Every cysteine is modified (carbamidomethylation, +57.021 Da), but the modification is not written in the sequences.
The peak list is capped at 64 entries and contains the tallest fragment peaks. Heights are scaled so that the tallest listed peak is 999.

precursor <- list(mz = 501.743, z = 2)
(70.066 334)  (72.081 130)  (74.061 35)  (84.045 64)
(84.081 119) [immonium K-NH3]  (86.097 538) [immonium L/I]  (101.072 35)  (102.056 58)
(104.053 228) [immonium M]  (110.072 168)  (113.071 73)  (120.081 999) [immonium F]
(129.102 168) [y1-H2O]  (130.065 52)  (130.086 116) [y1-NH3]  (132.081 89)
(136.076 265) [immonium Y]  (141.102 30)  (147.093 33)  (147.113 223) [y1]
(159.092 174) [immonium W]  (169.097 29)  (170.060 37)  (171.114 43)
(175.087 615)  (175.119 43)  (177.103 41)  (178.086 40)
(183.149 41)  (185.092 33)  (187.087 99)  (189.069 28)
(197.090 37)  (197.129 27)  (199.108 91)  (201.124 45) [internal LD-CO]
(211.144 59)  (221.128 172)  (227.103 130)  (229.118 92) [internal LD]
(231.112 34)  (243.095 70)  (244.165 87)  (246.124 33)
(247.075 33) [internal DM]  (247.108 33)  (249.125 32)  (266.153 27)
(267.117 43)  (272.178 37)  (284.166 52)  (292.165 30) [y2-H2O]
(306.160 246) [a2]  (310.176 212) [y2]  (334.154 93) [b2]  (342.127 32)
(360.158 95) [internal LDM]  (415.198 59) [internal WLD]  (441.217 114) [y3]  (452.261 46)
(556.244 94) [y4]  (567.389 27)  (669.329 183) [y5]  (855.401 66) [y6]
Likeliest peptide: FWLDMYK
Estimated probability: 0.99
PTMs: none
Matched intensity: 57%
Backbone bonds with an ion: 6 of 6
Measured neutral mass: 1001.471 Da
Order not shown by the fragments: none

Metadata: The study covers Caenorhabditis elegans and Homo sapiens. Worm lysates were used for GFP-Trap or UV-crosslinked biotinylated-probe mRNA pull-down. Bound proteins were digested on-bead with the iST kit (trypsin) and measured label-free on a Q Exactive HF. Digestion: trypsin. Setup: Q Exactive HF, HCD.